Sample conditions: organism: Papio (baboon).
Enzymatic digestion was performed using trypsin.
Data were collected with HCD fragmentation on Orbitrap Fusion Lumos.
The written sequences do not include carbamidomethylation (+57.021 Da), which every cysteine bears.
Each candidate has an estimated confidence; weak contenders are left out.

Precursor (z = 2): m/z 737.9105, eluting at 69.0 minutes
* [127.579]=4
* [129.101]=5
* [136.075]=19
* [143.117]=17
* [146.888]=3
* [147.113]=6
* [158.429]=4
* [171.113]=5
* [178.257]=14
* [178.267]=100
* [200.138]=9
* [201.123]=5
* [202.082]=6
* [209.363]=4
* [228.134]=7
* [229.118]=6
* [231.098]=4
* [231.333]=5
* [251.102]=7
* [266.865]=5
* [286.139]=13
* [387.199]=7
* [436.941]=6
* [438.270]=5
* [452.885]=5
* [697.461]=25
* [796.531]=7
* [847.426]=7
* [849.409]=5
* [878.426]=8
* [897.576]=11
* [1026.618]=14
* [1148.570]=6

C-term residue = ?
Lysine [K].

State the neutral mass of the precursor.
Mass (neutral) 1473.806 Da, computed as (m/z − 1.00728) × 2.

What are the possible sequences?
GIDYETVPINLIK - 0.99

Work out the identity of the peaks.
129.10 (y(1)-H2O); 136.08 (imm Y); 143.12 (a(2)); 147.11 (y(1)); 171.11 (b(2)); 286.14 (b(3)); 438.27 (int. PINL); 697.46 (y(6)); 796.53 (y(7)); 897.58 (y(8)); 1026.62 (y(9))